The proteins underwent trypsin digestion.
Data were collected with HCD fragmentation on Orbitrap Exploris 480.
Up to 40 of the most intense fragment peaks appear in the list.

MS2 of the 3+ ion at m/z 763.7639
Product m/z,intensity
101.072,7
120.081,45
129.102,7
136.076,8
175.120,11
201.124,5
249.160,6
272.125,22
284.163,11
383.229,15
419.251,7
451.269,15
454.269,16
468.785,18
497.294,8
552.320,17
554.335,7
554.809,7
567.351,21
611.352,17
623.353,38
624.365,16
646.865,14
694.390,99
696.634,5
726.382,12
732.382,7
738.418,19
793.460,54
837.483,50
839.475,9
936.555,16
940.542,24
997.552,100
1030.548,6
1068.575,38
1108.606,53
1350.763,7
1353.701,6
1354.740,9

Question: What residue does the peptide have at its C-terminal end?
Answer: Arginine, symbol R.

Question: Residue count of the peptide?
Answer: Residues: 24.

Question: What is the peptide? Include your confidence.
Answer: SPVVALGGGVVGDLAGFVAATYLR
Estimated confidence: 95%
Other possibilities: none found

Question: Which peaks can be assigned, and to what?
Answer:
120.08: Imm-F
136.08: Imm-Y
175.12: y1
272.13: VGD internal
284.16: b3
383.23: b4
451.27: y3
454.27: b5
552.32: y4
567.35: b6
623.35: y5
624.37: b7
694.39: y6
738.42: b9
793.46: y7
837.48: b10
936.56: b11
940.54: y8
997.55: y9
1068.58: y10
1108.61: b13

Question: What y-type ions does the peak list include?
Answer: y1, y3, y4, y5, y6, y7, y8, y9 and y10.

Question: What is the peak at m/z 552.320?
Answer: What appears at m/z 552.320 is y4, namely the last 4 residues (TYLR), charge 1+.